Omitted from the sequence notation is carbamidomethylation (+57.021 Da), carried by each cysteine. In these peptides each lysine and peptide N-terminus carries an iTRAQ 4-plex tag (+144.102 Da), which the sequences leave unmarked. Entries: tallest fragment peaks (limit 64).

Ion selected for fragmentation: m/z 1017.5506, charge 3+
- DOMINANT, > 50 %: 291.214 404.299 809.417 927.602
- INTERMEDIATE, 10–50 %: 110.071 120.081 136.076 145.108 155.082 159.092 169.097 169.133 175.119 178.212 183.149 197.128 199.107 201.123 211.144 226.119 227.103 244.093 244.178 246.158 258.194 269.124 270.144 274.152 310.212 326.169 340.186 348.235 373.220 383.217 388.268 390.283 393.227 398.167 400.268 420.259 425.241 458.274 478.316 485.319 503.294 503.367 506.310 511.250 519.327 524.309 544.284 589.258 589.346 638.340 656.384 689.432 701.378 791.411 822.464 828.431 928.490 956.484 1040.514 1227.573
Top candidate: TFITSDFMTGVPATPGNEIPVEVVLK, good
Precursor error: +0.3 ppm
Cleavages seen: 9 of 25
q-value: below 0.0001
Protein match: GMP synthase [glutamine-hydrolyzing] (Gmps, Q3THK7)
Protein positions: 639-664
Protein's organism: Mus musculus
Order not fixed by the main ion series: T4-D6, M8-I19, P20-V23
Interpreted peaks: {"120.081": "Imm-F", "145.108": "cleaved tag", "246.158": "b1", "269.124": "int(PGN)", "270.144": "int(PAT)", "291.214": "y1", "310.212": "int(IPV)", "326.169": "int(PVE)", "340.186": "int(EIP)", "393.227": "b2", "398.167": "int(PGNE)", "404.299": "y2", "425.241": "int(PVEV)", "478.316": "a3", "503.367": "y3", "506.310": "b3", "511.250": "int(PGNEI)", "524.309": "int(PVEVV)", "589.346": "b4-H2O", "791.411": "b6-H2O", "809.417": "b6", "927.602": "y7", "928.490": "a7", "956.484": "b7", "1227.573": "b10-H2O"}

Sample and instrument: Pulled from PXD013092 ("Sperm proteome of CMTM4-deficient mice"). The analysed material came from Mus musculus. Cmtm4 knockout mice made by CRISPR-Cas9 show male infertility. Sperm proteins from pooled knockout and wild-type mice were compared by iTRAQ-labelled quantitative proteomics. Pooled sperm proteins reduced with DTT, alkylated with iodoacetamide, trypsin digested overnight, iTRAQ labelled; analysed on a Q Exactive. Sample details: material: sperm; itraq mix: Cmtm4 knockout and wild type. For digestion, trypsin was used. The mass spectrometer used for acquisition was Q Exactive.